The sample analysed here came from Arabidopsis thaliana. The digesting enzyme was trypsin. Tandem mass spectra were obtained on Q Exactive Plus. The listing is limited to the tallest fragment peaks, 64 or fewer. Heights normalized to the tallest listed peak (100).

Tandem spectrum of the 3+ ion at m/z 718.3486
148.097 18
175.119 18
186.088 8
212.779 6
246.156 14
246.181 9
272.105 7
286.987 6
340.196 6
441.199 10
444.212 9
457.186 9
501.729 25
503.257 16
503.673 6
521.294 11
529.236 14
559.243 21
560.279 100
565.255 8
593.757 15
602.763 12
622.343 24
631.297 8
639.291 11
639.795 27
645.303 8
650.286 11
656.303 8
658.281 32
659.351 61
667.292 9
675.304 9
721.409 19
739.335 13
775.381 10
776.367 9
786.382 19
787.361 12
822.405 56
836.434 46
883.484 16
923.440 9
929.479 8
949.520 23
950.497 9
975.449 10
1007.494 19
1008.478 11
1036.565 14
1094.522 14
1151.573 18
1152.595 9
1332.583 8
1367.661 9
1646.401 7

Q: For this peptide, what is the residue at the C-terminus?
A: K (lysine).

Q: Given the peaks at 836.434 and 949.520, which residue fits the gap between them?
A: Here the gap is 113.086, a match for leucine or isoleucine (L/I) with its residue mass of 113.084.

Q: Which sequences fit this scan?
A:
1. RNEEEKTDDSLDVTSSTVK | 99%

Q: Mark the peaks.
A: 246.181 is y2, 521.294 is y5, 622.343 is y6, 721.409 is y7, 836.434 is y8, 949.520 is y9, 1036.565 is y10, 1151.573 is y11, 1367.661 is y13, 529.236 is b4, 658.281 is b5, 786.382 is b6, 444.212 is b7++, 501.729 is b8++, 559.243 is b9++, 602.763 is b10++, 593.757 is b10-H2O++, 650.286 is b11-H2O++